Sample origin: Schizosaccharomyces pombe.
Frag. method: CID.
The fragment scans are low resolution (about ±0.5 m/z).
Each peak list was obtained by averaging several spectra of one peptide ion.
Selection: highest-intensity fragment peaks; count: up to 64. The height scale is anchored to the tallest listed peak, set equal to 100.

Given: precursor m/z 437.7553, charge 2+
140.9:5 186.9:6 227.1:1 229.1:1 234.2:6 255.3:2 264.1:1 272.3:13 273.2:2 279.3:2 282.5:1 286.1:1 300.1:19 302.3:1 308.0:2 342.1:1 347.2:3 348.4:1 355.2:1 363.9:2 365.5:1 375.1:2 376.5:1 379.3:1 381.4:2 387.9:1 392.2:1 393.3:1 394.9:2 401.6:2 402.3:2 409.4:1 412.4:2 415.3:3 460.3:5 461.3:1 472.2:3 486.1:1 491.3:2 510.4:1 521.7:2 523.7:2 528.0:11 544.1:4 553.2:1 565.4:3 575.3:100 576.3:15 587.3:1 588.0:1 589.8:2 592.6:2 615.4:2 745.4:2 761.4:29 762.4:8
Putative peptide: IWDILSK (prob. 98%)
Mods: none; Explained intensity: 68%; Bonds covered: 5 of 6; Protein's organism: Schizosaccharomyces pombe
Ions assigned: 575.3 y5, 761.4 y6, 300.1 b2, 576.3 y5 M+1, 272.3 a2, 762.4 y6 M+1, 234.2 y2, 460.3 y4, 347.2 y3, 415.3 b3, 461.3 y4 M+1